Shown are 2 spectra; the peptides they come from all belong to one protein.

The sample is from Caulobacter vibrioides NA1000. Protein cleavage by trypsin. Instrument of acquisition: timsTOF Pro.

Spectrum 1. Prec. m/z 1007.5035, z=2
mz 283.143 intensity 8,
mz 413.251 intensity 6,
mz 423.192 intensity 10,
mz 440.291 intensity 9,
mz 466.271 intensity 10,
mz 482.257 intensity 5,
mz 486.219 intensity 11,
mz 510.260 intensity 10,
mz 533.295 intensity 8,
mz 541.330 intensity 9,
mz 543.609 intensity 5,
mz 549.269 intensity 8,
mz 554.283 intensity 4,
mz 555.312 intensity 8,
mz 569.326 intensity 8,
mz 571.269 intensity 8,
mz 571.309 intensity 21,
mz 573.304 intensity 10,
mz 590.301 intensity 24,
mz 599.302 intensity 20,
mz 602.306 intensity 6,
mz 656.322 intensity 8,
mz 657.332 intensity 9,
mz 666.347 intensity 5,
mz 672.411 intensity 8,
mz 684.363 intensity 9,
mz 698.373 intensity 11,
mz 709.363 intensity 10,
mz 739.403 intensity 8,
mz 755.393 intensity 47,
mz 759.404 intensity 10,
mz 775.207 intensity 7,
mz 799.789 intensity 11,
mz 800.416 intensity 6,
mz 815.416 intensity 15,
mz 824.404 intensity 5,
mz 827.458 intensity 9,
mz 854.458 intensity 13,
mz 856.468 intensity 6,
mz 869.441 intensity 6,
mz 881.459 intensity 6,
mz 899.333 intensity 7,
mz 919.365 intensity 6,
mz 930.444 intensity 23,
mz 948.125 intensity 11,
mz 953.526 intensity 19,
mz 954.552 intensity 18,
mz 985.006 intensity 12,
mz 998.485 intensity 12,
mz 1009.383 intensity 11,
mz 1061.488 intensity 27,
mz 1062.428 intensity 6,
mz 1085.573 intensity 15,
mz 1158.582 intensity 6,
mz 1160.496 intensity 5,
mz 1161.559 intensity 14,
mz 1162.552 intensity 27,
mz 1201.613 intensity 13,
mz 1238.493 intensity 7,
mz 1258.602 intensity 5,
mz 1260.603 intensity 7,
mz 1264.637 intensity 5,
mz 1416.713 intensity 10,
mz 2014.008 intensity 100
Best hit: GELDALGVVVMDGPAGATWR, probability 0.99
Labelled peaks: 486.219 is b5, 571.309 is a6, 590.301 is y5, 599.302 is b6, 656.322 is b7, 755.393 is b8, 800.416 is y16^2, 815.416 is y8, 854.458 is b9, 930.444 is y9, 953.526 is b10, 998.485 is precursor-H2O^2, 1061.488 is y10, 2014.008 is precursor

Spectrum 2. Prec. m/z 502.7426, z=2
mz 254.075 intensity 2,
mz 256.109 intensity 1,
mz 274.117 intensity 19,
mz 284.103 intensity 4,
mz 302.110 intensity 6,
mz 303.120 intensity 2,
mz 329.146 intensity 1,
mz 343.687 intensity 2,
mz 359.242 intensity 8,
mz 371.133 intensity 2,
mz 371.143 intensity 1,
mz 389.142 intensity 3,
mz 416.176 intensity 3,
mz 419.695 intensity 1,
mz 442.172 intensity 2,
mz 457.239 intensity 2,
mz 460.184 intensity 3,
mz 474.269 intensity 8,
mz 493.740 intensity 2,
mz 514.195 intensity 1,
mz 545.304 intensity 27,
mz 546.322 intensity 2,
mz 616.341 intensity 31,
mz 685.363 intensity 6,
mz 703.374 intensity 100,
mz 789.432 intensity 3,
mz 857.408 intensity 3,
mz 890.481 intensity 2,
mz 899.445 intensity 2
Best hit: DWSAADAIR, probability 0.99
Labelled peaks: 274.117 is a2, 284.103 is b2-H2O, 302.110 is b2, 329.146 is int. AADA, 359.242 is y3, 371.133 is b3-H2O, 389.142 is b3, 442.172 is b4-H2O, 457.239 is y4-NH3, 460.184 is b4, 474.269 is y4, 493.740 is precursor-H2O^2, 545.304 is y5, 616.341 is y6, 685.363 is y7-H2O, 703.374 is y7

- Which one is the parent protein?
  Cysteine--tRNA ligase (cysS, B8GZS3).

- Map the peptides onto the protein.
  DWSAADAIR (432-440), GELDALGVVVMDGPAGATWR (441-460).

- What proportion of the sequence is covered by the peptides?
  29 of 463 residues (6%).